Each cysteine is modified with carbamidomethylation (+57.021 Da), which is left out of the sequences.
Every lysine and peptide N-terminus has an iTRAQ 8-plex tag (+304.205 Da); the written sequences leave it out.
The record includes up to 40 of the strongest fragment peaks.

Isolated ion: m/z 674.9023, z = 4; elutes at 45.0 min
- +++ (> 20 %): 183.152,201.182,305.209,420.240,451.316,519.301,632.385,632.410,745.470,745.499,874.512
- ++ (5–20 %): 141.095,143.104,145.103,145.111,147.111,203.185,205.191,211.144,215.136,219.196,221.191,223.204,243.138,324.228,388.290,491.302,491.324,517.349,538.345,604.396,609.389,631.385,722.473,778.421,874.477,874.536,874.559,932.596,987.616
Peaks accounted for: 632.385 (b3) | 519.301 (b2) | 420.240 (b1) | 745.470 (b4) | 451.316 (y1) | 874.512 (b5) | 305.209 (cleaved tag) | 609.389 (y3) | 932.596 (y6) | 538.345 (y2) | 211.144 (int(PL)) | 722.473 (y4) | 491.302 (a2) | 604.396 (a3) | 987.616 (b6) | 874.477 (b10-17^2) | 324.228 (int(PLL)) | 778.421 (int(EDTK))
Likeliest peptide: DVIIEIEDTKPLLASK (confidence 99%)
Mods: only the fixed ones | Elemental formula: C101[13C]21H210N27[15N]3O36 | Intensity explained: 63% | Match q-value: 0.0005 | Measured neutral mass: 2695.580 Da

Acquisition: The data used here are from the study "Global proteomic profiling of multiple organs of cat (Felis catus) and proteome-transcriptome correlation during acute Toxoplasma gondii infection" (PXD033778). Origin (species): Felis catus. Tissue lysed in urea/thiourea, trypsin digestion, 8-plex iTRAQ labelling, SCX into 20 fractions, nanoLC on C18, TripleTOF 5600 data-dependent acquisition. Recorded for this sample: time: 7 days post-infection. Proteolytic enzyme: trypsin. The peptides were measured on TripleTOF 5600.